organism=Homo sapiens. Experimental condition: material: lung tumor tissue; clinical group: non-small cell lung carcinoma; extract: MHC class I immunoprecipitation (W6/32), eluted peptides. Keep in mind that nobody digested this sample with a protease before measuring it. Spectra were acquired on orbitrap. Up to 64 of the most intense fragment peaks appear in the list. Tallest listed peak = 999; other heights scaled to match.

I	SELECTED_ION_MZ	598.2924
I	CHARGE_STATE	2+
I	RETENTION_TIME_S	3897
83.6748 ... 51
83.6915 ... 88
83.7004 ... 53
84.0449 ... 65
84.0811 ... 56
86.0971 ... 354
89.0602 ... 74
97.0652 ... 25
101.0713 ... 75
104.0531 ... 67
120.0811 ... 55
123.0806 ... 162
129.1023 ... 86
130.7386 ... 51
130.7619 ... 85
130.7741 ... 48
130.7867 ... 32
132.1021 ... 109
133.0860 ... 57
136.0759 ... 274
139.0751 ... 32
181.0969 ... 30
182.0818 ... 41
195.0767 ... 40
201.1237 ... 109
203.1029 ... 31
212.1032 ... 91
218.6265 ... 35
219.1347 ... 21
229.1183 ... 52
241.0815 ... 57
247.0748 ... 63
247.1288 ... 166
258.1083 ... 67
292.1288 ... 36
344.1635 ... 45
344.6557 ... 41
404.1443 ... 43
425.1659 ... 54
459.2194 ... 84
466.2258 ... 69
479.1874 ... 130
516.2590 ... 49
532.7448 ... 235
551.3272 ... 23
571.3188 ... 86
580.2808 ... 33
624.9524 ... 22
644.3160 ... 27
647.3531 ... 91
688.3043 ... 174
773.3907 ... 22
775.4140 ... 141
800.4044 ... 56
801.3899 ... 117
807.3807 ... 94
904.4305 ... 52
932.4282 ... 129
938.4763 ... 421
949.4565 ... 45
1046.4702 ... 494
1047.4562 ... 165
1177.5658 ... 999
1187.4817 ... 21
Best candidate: QEYQRLMDI - very strong, 99%
Modifications: none
Formula: C51H82N14O17S
Intensity explained: 55%
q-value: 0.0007
Protein match: Keratin, type I cytoskeletal 19 (KRT19, P08727)
Species: Homo sapiens
Neutral mass: 1194.570 Da
Annotated peaks: y1 (132.1021), y2 (247.1288), y5 (647.3531), y6 (775.4140), y7 (938.4763), b2 (258.1083), b7 (949.4565), b8++ (532.7448), y2-H2O (229.1183), b2-NH3 (241.0815), b3-NH3 (404.1443), b5-NH3 (688.3043), b5-H2O++ (344.1635), b5-NH3++ (344.6557), b6-H2O (800.4044), b6-NH3 (801.3899), b7-NH3 (932.4282), b7-H2O++ (466.2258), b8-H2O (1046.4702), b8-NH3 (1047.4562), a1 (101.0713), int. MD (247.0748), int. YQ (292.1288), int. RLMD (516.2590), E-H2O immonium (84.0449), L/I immonium (86.0971), M immonium (104.0531), Y immonium (136.0759)